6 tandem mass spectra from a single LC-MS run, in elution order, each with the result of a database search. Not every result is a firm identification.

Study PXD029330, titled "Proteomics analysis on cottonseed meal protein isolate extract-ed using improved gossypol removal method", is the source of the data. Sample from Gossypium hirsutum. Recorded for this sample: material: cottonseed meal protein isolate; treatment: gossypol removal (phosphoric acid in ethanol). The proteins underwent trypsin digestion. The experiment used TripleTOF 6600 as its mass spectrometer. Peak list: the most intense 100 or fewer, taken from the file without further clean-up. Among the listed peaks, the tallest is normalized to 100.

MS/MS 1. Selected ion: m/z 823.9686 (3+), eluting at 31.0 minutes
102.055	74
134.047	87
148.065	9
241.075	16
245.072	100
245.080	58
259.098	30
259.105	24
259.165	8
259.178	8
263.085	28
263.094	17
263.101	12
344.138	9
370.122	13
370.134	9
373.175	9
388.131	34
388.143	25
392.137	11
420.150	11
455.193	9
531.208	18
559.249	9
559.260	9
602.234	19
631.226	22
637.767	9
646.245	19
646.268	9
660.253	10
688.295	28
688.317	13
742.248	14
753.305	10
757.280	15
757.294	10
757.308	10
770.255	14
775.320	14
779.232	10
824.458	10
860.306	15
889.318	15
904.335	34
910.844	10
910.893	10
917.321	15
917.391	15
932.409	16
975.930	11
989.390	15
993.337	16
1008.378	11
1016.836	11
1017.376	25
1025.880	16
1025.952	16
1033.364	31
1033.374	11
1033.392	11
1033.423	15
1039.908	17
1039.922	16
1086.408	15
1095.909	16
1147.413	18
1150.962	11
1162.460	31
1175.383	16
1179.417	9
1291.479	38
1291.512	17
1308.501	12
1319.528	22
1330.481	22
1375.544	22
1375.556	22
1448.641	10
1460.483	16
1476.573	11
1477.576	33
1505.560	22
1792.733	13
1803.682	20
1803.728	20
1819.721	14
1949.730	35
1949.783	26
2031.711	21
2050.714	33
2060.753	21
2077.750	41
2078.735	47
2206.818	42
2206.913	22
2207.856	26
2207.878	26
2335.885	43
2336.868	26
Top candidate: not identified
Measured neutral mass: 2468.884 Da

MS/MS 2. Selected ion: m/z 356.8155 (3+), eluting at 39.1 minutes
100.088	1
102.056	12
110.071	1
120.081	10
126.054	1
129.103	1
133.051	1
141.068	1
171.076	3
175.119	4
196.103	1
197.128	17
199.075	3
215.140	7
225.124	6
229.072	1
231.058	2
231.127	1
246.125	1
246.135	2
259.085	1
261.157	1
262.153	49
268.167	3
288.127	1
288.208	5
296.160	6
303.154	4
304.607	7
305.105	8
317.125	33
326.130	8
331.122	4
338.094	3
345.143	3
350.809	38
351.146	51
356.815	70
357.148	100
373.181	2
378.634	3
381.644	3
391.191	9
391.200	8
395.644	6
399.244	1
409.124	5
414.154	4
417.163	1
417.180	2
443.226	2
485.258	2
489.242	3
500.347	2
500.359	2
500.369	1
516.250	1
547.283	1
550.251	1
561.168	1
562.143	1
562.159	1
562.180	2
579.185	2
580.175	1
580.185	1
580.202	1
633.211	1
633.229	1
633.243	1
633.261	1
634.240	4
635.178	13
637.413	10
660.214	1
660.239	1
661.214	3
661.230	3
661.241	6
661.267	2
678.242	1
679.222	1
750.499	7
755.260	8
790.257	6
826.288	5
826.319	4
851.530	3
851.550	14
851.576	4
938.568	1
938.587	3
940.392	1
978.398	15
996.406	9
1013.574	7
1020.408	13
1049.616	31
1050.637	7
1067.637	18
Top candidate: no reliable match
Measured neutral mass: 1067.425 Da

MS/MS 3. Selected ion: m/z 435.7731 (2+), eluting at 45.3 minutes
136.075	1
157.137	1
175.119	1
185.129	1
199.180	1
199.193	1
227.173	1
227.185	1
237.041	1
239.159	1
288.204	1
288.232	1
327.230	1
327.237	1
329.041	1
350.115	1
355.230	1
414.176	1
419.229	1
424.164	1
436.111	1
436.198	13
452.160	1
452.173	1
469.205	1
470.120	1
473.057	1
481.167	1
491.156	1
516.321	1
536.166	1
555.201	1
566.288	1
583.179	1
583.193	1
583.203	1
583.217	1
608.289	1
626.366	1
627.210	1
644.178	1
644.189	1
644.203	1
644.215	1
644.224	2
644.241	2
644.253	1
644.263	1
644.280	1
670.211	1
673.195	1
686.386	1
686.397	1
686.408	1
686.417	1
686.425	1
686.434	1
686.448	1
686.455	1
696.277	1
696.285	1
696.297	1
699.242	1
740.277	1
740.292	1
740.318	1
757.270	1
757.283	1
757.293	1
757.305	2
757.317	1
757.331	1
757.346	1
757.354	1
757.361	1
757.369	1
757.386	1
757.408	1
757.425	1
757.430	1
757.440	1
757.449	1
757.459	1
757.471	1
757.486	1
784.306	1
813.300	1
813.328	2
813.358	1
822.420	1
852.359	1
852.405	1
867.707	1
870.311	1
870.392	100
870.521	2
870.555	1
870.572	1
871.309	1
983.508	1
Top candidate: IAGLEVLR - 75%
Measured neutral mass: 869.532 Da
Fragment annotation:
ion	m/z
y1	175.119
b2	185.129
y2	288.204
a4	327.237
b4	355.230
y4	516.321
y6	686.417
y7	757.459

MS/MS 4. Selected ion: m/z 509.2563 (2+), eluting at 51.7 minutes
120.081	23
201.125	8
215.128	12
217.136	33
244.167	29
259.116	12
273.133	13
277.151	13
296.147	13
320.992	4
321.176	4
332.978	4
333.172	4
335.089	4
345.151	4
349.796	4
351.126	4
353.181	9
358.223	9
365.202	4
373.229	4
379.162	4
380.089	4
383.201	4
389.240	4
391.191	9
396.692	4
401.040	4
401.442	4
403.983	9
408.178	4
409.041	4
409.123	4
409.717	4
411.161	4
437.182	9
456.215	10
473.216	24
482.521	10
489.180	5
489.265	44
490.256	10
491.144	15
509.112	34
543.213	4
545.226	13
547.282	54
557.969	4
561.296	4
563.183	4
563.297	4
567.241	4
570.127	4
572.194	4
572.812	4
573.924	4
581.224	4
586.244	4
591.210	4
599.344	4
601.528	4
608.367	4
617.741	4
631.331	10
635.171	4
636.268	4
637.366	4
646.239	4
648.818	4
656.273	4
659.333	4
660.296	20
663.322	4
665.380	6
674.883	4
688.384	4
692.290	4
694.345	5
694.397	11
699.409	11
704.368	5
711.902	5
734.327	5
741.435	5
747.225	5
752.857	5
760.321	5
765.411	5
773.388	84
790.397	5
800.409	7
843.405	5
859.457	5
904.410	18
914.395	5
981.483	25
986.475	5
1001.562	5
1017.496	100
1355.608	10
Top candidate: IMLDWDPK - 35%
Measured neutral mass: 1016.498 Da
Fragment annotation:
ion	m/z
a2	217.136
y2	244.167
b3	358.223
a5	631.331
b5	659.333
y5	660.296
y6	773.388
y7	904.410

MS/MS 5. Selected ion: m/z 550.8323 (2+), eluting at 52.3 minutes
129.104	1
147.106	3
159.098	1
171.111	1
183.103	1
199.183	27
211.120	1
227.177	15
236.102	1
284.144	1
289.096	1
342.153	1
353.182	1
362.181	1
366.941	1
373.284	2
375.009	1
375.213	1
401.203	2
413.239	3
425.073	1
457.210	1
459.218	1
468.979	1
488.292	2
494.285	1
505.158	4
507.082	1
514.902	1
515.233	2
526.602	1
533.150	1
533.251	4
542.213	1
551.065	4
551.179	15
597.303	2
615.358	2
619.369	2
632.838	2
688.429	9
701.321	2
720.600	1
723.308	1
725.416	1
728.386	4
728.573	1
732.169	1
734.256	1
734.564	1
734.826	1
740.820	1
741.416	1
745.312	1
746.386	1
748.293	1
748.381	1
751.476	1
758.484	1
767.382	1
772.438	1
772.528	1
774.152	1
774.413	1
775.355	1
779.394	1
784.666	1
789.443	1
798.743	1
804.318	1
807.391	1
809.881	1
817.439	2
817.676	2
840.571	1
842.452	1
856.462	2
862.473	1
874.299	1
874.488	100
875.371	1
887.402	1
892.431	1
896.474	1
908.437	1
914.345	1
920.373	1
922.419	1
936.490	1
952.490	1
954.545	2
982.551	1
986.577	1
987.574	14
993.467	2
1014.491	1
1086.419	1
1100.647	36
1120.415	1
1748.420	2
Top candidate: IIGESLDLIK - 75%
Measured neutral mass: 1099.650 Da
Fragment annotation:
ion	m/z
y1-H2O	129.104
a2	199.183
b2	227.177
y3	373.284
b4	413.239
y9 2+	494.285
y6	688.429
b7	728.386
y8-H2O	856.462
y8	874.488
b9	954.545
y9	987.574

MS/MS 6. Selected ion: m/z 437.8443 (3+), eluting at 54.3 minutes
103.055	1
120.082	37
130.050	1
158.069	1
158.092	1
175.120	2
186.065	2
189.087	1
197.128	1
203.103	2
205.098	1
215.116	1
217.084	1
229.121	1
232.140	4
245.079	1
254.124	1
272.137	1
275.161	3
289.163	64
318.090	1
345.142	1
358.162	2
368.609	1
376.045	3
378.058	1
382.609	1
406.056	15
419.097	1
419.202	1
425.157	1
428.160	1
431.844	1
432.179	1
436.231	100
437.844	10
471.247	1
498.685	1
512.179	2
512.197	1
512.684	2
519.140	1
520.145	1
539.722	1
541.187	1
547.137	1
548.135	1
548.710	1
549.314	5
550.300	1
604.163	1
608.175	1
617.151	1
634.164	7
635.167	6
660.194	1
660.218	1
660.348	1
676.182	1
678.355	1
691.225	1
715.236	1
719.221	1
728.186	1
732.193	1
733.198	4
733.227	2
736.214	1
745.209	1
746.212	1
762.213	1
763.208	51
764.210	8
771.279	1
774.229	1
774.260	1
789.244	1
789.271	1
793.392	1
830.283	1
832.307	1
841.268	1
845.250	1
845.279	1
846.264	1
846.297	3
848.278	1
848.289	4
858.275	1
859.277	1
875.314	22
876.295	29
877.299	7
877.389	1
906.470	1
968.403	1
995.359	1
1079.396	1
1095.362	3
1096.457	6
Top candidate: no peptide assigned
Measured neutral mass: 1310.511 Da